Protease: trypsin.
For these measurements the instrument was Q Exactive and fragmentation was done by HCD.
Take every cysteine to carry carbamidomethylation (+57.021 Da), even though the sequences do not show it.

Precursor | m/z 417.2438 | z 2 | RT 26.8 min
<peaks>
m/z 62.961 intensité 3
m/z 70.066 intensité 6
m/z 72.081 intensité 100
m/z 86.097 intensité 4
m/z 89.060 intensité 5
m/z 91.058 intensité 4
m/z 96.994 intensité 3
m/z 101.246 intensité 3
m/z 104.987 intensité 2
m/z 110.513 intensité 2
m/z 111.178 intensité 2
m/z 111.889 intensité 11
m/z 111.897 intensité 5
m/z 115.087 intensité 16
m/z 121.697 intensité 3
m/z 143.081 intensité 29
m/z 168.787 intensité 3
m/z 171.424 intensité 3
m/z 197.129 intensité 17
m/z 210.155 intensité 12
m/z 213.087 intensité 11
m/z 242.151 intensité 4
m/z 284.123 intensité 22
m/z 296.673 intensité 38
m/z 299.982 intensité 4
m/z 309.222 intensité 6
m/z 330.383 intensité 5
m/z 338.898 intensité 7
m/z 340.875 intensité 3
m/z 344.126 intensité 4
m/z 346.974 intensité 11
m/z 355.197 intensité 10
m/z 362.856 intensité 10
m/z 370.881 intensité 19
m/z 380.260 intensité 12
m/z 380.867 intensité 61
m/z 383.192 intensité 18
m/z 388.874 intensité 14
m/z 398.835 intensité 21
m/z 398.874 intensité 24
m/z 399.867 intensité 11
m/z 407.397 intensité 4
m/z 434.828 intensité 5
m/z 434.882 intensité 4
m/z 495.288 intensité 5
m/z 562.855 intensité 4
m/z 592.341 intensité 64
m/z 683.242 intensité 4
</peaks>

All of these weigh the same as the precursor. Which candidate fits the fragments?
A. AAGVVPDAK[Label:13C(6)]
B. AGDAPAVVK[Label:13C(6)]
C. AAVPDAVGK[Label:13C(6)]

C, i.e. AAVPDAVGK[Label:13C(6)].

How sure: very strong, 99%
Labelled peaks: y2 (210.16), y3 (309.22), y4 (380.26), y5 (495.29), y6 (592.34), y6²⁺ (296.67), b2 (143.08), b3 (242.15), a2 (115.09), int. VP (197.13), int. PD (213.09), int. PDA (284.12), int. AVPD (383.19), imm(P) (70.07), imm(V) (72.08)